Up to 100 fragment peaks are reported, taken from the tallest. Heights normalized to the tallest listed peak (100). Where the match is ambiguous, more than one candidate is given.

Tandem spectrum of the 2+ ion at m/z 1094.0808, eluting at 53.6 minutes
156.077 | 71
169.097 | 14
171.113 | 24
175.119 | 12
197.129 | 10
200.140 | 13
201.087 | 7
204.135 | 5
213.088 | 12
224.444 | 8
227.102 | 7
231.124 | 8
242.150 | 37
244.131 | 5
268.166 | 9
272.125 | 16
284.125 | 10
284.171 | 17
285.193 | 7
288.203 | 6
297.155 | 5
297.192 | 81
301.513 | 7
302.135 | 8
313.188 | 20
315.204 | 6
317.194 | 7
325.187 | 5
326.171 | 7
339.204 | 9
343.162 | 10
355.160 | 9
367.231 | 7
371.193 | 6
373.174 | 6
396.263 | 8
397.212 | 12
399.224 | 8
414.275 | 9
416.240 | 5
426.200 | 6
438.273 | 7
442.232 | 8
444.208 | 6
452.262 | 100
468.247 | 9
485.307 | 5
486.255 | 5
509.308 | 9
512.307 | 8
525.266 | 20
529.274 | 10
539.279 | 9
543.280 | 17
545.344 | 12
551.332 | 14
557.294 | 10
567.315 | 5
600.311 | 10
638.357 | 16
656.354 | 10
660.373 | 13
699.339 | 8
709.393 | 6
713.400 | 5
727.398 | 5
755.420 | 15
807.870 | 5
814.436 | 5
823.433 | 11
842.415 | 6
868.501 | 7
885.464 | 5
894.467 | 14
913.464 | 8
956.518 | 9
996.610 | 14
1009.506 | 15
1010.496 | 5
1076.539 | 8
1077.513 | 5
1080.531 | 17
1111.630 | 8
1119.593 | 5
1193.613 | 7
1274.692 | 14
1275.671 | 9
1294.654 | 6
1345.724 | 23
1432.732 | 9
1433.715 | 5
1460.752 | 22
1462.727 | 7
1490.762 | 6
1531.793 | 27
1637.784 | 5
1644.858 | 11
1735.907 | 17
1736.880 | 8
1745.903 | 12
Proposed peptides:
- AVAAETLADAYDKLGFVPAKH (99%)
Calculated mass: 2186.1372 Da
Mass error: +4.5 ppm
Explained intensity: 64%
Bond coverage: 17 of 20
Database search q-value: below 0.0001
Neutral mass: 2186.147 Da
Order not shown by the fragments: A1-V2, G15-F16, P18-A19
What each peak is:
m/z 156.077: y1
m/z 169.097: int PA
m/z 171.113: b2
m/z 197.129: int VP
m/z 200.140: int AK
m/z 201.087: int AE
m/z 242.150: b3
m/z 244.131: int DK
m/z 268.166: int VPA
m/z 272.125: int AAE
m/z 284.125: int AET-H2O
m/z 284.171: y2
m/z 285.193: a4
m/z 297.192: int PAK
m/z 302.135: int AET
m/z 313.188: b4
m/z 371.193: int VAAE
m/z 373.174: int AAET
m/z 396.263: int VPAK
m/z 442.232: b5
m/z 452.262: y4
m/z 525.266: b6-H2O
m/z 543.280: b6
m/z 551.332: y5
m/z 638.357: b7-H2O
m/z 656.354: b7
m/z 709.393: b8-H2O
m/z 727.398: b8
m/z 755.420: y7
m/z 814.436: y15-NH3²⁺
m/z 842.415: b9
m/z 868.501: y8
m/z 885.464: a10
m/z 913.464: b10
m/z 996.610: y9
m/z 1076.539: b11
m/z 1111.630: y10
m/z 1274.692: y11
m/z 1345.724: y12
m/z 1432.732: b14
m/z 1460.752: y13
m/z 1531.793: y14
m/z 1644.858: y15
m/z 1735.907: b17
m/z 1745.903: y16

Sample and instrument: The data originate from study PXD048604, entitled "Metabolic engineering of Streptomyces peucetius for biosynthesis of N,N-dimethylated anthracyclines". Taxon: Streptomyces peucetius subsp. caesius. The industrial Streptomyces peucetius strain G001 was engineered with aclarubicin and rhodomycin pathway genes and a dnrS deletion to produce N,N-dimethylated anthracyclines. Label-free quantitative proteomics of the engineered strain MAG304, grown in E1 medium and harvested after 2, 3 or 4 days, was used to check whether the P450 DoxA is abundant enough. For digestion, trypsin was used. Setup: Q Exactive HF, HCD.